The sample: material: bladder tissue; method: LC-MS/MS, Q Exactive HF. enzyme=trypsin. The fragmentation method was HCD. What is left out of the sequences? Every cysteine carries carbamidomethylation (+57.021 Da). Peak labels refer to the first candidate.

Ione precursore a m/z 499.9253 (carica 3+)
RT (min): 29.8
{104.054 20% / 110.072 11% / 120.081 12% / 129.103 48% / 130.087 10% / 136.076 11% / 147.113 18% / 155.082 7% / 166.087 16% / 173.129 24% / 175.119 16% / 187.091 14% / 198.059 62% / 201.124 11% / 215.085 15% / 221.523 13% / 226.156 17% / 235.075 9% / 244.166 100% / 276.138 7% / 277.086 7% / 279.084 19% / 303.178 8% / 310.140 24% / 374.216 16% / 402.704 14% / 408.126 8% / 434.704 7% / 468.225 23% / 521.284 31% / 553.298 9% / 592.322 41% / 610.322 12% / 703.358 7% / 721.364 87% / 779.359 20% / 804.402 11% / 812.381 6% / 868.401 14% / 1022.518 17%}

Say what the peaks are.
m/z 147.11: y1 +K
m/z 244.17: y2 +P
m/z 553.30: y5 +PPD
m/z 610.32: y6 +G
m/z 812.38: y8 +SD
m/z 1022.52: y10 +PL
m/z 201.12: b2 +LS
m/z 129.10: y1-H2O
m/z 130.09: y1-NH3
m/z 226.16: y2-H2O
m/z 173.13: a2
m/z 310.14: PPD internal
m/z 104.05: immonium M

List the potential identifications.
  LSM[Oxidation]KPLSDGPPDPK, high